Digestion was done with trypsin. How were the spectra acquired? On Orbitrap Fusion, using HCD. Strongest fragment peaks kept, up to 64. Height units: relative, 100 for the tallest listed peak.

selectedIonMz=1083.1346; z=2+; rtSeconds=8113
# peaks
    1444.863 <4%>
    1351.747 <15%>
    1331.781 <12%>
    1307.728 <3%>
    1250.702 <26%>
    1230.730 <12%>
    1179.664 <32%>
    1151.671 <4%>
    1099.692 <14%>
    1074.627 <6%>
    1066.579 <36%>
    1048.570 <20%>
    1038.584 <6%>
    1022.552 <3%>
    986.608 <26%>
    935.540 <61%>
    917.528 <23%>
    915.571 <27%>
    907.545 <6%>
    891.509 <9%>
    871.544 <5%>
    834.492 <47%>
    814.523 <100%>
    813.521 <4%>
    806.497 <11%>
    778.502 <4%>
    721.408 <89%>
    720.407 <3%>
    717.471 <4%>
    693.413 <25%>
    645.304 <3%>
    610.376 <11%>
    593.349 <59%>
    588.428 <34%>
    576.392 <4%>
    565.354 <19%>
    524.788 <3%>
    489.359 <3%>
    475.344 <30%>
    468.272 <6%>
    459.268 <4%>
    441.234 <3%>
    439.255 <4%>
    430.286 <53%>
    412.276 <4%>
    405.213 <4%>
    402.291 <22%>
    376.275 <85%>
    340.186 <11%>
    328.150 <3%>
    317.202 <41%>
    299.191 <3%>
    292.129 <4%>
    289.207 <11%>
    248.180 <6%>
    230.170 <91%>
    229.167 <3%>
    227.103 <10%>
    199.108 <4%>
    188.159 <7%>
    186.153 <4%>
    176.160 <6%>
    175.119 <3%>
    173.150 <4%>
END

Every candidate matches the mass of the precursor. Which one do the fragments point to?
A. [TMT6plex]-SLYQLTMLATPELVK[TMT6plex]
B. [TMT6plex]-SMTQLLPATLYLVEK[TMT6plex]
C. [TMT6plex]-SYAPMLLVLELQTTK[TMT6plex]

Option A. Compare the matched b and y ions: 21 for A, 3 for B and 2 for C.

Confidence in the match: high
Explained peaks: 376.275: y1; 475.344: y2; 588.428: y3; 717.471: y4; 814.523: y5; 915.571: y6; 986.608: y7; 1099.692: y8; 1230.730: y9; 1331.781: y10; 1444.863: y11; 317.202: b1; 430.286: b2; 593.349: b3; 721.408: b4; 834.492: b5; 935.540: b6; 1066.579: b7; 1179.664: b8; 1250.702: b9; 1351.747: b10; 412.276: b2-H2O; 917.528: b6-H2O; 1048.570: b7-H2O; 289.207: a1; 402.291: a2; 565.354: a3; 693.413: a4; 806.497: a5; 907.545: a6; 1038.584: a7; 1151.671: a8; 1074.627: prec-NH3²⁺; 199.108: int TP; 227.103: int PE; 292.129: int YQ; 328.150: int TPE; 340.186: int PEL; 405.213: int LYQ; 439.255: int PELV; 441.234: int TPEL; 230.170: whole tag